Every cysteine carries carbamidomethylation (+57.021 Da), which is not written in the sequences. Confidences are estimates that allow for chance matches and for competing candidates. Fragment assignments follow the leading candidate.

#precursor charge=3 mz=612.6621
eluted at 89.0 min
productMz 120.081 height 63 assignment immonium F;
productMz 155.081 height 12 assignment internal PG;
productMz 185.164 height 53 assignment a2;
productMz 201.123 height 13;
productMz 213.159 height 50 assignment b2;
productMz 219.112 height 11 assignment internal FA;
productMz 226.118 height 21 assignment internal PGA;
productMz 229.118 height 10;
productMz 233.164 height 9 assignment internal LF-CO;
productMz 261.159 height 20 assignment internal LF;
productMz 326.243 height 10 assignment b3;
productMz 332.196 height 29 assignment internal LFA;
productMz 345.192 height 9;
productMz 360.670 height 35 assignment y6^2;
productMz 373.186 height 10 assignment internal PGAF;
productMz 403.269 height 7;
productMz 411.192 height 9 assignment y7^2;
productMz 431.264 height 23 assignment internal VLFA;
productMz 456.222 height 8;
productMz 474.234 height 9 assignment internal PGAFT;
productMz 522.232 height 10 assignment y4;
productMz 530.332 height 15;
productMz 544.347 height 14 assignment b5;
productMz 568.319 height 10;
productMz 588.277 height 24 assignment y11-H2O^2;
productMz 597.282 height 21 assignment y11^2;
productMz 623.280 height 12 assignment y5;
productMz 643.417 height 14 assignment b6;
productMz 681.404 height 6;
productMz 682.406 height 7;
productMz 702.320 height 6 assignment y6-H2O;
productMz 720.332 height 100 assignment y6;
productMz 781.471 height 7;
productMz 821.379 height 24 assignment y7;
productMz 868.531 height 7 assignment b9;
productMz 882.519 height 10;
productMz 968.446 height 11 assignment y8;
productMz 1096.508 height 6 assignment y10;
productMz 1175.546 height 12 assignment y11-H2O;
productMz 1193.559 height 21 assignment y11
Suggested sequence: IVLFAVPGAFTPTCSQK
Confidence: confident
Formula: C85H134N20O23S
Monoisotopic mass: 1834.9651 Da
Mass error: -0.4 ppm
Intensity explained: 86%
Backbone bonds with an ion: 10 of 16
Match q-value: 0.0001
Species: Marchantia polymorpha
Precursor neutral mass: 1834.964 Da

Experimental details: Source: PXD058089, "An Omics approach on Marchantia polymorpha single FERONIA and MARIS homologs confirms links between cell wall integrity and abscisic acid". The sample under study is from Marchantia polymorpha. Experimental condition: run type: fraction series; material: thallus with rhizoids; pooled conditions: Tak-1, Tak-2, Mpfer-1, Mpmri-1; extract: strong cation exchange fractionation; fraction: SCX fraction 7. The digesting enzyme was trypsin. Fragmentation by HCD; spectra measured on Q Exactive Plus.